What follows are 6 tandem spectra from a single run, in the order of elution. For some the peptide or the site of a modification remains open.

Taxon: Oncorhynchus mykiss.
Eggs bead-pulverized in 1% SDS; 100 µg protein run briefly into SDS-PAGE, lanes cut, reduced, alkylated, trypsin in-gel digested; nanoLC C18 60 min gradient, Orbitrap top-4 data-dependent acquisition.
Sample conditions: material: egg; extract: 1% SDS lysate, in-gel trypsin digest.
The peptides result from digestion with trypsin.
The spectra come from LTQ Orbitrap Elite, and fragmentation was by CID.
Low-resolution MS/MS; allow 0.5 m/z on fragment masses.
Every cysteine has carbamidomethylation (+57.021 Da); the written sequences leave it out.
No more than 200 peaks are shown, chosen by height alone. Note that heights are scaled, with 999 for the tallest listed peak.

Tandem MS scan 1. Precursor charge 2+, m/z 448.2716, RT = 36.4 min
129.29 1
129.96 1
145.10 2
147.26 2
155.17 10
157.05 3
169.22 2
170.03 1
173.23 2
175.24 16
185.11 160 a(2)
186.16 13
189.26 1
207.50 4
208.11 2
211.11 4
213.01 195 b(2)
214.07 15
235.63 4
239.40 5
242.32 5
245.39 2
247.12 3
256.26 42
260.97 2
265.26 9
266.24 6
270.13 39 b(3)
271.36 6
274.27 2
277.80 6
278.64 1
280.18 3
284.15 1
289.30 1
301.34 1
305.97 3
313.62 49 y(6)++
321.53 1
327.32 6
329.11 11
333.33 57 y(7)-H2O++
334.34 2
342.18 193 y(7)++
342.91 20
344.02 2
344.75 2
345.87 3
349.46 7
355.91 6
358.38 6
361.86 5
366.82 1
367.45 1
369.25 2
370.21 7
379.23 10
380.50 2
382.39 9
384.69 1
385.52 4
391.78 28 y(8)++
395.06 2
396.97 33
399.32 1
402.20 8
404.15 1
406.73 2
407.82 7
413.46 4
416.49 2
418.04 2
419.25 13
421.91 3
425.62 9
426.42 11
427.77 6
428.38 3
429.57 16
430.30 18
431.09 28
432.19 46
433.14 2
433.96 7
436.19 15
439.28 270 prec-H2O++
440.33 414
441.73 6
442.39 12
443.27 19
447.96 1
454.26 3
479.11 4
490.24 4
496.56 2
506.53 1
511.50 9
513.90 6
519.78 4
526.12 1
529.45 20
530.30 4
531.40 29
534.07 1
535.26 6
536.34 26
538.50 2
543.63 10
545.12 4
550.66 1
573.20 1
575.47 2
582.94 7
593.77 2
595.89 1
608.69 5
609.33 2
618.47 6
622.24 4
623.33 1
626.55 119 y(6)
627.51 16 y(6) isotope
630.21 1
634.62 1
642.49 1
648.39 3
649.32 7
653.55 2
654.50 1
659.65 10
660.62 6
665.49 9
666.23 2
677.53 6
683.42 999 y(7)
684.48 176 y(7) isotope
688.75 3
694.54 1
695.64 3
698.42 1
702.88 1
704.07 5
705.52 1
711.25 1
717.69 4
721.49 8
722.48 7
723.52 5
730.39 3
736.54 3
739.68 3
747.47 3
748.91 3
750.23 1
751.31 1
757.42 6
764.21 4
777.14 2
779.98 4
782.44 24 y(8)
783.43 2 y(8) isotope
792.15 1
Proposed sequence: LVGPSPAVR (prob. 99%)
Theoretical neutral mass: 894.5287 Da
Bond coverage: 3 of 8
Termini: one end was not made by the enzyme

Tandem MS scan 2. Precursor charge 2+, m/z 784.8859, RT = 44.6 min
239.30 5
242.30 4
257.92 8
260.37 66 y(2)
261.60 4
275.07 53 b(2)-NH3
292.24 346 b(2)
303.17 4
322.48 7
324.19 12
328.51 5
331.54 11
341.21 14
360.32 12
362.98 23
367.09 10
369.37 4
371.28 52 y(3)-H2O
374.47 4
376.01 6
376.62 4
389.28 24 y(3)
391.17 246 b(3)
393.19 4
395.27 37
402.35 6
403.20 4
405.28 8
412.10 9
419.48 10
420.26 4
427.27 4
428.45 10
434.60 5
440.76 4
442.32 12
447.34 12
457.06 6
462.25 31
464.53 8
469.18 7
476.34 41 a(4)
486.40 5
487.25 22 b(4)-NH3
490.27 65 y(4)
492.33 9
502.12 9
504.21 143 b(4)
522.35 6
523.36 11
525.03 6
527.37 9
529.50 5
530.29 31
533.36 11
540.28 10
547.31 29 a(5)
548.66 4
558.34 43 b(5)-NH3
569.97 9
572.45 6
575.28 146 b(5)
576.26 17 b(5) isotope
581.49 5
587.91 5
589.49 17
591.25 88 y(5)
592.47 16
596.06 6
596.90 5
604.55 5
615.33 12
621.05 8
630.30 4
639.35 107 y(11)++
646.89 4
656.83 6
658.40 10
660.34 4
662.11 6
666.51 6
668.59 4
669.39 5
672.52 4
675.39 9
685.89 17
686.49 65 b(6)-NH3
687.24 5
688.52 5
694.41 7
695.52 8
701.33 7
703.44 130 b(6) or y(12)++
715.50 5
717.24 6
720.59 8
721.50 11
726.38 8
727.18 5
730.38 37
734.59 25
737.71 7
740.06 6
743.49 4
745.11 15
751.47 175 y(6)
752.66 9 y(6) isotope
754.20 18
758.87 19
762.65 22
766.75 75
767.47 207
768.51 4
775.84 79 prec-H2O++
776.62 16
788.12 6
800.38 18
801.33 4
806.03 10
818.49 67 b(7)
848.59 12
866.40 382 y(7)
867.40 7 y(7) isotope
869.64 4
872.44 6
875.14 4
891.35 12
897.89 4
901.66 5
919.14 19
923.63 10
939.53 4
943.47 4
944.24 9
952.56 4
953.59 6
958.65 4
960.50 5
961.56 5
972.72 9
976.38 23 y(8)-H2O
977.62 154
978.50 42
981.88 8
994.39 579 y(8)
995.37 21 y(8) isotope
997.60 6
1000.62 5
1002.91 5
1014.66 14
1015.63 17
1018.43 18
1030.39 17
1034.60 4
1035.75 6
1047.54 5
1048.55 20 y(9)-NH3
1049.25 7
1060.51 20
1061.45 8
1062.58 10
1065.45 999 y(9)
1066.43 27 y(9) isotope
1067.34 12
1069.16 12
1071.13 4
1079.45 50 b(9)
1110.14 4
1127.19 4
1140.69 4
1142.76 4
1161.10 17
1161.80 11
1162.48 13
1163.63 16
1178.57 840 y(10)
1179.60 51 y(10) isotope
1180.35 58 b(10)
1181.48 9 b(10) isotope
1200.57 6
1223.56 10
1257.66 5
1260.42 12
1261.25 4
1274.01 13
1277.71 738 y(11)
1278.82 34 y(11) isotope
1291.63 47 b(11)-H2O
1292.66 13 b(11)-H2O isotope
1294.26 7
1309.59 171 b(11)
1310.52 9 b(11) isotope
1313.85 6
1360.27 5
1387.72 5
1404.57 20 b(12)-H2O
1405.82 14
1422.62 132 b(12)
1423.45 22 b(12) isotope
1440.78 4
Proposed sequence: YQVLAQDCTTELK (prob. 99%)
Theoretical neutral mass: 1567.7552 Da
Bond coverage: 11 of 12
Termini: one end was not made by the enzyme

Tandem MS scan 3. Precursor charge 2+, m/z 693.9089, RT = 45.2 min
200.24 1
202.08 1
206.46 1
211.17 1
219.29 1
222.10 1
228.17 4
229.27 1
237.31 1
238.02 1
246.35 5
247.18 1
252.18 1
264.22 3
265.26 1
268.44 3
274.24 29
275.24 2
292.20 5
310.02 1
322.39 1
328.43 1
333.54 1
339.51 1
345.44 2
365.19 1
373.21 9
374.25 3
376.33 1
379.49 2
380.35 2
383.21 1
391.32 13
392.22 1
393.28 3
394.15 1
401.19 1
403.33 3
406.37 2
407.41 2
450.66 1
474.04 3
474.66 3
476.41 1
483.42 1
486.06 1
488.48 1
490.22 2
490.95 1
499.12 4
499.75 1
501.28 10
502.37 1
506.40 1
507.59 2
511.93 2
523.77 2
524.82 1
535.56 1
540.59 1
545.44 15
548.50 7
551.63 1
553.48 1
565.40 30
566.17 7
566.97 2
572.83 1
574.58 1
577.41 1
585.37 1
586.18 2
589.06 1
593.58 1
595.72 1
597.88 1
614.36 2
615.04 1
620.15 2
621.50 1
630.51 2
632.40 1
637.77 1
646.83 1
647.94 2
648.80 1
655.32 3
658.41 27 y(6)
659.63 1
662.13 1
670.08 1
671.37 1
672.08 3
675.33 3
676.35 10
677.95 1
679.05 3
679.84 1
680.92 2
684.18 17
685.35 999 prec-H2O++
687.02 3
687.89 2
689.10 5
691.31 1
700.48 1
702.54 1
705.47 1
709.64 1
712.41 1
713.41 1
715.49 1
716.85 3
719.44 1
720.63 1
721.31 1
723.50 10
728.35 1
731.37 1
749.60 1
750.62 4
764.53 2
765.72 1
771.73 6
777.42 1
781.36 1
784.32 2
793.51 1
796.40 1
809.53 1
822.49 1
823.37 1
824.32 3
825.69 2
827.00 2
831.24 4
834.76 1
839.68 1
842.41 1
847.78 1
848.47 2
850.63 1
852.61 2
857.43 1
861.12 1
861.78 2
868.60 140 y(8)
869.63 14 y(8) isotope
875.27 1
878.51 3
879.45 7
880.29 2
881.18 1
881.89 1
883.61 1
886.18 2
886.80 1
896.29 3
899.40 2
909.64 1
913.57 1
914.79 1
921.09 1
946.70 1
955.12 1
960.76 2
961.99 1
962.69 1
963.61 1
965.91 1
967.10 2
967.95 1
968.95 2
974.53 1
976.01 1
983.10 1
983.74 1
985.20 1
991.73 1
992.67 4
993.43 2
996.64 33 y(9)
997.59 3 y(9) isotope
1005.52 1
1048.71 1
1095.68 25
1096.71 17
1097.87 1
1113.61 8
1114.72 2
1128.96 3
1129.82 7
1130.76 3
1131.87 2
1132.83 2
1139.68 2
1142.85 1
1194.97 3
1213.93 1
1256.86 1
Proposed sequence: QYVKPLLAAEVR (prob. 99%)
Theoretical neutral mass: 1385.8031 Da
Bond coverage: 3 of 11
Termini: one end was not made by the enzyme

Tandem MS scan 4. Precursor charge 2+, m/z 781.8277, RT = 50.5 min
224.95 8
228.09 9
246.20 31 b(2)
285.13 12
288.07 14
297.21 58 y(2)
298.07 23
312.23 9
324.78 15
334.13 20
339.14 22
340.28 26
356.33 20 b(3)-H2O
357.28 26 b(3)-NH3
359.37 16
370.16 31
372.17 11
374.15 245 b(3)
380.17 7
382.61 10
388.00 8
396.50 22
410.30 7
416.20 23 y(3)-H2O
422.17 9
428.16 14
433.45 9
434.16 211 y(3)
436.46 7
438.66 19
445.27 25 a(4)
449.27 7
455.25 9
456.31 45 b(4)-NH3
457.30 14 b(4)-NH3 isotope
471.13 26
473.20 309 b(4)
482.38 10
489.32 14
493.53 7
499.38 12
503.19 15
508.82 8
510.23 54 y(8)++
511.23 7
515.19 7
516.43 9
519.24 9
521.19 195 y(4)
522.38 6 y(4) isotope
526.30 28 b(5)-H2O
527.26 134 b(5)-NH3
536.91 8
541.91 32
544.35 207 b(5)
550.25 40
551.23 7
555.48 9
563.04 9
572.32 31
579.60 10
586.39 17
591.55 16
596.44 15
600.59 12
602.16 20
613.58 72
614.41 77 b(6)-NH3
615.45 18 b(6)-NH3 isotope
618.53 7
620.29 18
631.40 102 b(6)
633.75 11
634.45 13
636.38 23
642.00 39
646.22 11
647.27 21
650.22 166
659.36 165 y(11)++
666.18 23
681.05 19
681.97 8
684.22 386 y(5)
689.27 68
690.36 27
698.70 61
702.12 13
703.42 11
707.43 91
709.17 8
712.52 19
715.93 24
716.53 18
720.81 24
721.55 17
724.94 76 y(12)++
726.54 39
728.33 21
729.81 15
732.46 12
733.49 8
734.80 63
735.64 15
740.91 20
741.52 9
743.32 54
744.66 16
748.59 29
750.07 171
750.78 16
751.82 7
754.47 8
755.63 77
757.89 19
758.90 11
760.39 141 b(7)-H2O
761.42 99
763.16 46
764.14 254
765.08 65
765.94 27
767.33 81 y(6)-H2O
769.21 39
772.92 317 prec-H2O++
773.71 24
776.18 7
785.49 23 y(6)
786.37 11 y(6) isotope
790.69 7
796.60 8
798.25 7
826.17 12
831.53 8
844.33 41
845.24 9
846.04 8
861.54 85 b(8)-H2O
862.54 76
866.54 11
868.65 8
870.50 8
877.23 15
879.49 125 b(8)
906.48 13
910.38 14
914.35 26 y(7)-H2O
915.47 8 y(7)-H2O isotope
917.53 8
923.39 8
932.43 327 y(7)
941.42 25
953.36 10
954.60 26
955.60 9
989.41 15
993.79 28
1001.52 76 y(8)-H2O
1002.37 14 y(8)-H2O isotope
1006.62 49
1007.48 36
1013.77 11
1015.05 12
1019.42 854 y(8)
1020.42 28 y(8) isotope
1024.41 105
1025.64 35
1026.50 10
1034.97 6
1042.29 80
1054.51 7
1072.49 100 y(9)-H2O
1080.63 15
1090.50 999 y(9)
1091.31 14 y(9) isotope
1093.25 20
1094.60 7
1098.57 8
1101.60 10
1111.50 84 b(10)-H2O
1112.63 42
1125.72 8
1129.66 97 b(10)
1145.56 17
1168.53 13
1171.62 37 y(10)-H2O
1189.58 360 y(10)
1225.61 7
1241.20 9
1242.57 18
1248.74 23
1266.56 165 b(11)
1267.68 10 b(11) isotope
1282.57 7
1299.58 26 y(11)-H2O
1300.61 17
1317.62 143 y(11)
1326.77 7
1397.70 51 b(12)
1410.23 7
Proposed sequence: NMQVASFTYSHMM[Oxidation] (prob. 80%); or NMQVASFTYSHM[Oxidation]M (prob. 20%)
The doubt is over which residue is modified.

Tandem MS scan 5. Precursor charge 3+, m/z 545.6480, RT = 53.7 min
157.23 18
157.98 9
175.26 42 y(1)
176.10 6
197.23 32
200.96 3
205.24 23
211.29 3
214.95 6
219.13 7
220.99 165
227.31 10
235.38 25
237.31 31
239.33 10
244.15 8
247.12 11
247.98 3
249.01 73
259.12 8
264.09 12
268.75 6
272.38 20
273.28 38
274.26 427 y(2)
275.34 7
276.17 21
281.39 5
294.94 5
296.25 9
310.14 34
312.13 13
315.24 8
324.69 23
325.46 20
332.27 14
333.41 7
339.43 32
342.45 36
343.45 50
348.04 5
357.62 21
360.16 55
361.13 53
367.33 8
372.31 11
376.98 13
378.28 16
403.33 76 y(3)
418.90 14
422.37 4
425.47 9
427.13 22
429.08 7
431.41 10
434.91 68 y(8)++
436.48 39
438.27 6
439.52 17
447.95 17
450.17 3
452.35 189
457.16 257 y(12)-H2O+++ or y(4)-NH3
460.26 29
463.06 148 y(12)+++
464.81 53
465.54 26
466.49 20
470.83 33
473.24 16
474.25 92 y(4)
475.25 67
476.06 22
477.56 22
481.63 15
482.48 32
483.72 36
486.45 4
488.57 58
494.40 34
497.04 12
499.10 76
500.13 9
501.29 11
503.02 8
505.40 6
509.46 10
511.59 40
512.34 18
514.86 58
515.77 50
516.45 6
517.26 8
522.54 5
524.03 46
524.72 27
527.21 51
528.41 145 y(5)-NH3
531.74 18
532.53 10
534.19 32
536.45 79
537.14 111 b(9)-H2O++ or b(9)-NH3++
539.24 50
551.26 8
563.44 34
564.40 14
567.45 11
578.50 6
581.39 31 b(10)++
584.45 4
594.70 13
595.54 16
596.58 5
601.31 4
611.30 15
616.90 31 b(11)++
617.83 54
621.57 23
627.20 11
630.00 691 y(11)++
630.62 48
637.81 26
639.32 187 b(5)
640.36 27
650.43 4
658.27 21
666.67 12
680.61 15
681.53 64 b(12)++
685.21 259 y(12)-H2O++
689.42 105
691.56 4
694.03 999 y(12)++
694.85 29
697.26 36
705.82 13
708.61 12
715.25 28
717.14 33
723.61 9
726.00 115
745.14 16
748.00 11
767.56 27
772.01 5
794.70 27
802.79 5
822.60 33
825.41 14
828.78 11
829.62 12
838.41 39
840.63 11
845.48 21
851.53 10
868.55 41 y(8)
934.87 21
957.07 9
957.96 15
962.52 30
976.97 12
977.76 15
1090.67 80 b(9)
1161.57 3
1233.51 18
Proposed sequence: TFQYVKPLLAAEVR (prob. 99%)
Theoretical neutral mass: 1633.9192 Da
Bond coverage: 9 of 13
Termini: one end was not made by the enzyme

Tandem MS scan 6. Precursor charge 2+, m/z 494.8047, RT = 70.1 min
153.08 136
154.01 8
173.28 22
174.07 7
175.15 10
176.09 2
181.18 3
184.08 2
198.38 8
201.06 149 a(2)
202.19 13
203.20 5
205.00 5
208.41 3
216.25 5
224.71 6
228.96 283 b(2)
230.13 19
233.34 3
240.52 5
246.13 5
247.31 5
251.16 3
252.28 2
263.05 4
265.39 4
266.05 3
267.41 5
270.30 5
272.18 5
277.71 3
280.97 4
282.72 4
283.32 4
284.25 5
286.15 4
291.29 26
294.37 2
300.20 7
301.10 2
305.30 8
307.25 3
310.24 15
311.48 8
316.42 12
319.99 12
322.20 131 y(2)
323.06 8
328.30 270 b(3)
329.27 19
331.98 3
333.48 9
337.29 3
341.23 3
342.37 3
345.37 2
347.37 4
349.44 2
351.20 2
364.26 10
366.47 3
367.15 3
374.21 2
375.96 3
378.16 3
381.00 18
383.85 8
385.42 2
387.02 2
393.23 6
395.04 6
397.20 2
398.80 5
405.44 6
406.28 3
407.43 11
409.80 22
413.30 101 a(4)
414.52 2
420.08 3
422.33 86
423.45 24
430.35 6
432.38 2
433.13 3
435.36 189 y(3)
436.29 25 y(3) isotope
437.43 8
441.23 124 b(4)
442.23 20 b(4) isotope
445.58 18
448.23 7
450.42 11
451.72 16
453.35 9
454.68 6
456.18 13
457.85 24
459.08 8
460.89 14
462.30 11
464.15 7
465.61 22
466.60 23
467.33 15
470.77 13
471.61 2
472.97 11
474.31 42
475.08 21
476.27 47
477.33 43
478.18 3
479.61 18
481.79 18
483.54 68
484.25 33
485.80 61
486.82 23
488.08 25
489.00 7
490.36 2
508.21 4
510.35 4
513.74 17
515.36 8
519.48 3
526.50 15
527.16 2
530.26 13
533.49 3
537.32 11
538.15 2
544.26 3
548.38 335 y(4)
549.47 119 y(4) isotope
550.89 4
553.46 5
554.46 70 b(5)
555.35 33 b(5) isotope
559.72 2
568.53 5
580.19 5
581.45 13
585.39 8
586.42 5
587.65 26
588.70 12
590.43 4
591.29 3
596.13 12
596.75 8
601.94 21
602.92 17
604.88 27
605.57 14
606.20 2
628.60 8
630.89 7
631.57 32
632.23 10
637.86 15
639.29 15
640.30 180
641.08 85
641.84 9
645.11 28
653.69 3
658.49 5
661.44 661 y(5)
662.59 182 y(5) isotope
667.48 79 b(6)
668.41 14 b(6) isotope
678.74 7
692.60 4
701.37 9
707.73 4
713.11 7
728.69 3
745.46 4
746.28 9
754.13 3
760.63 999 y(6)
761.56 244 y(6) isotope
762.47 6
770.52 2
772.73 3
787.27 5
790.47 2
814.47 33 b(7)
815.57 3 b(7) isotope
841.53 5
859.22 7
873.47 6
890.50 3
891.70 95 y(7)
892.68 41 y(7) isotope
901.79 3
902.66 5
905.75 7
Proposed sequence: PMVIILFR (prob. 99%)
Theoretical neutral mass: 987.5939 Da
Bond coverage: 7 of 7
Termini: one end was not made by the enzyme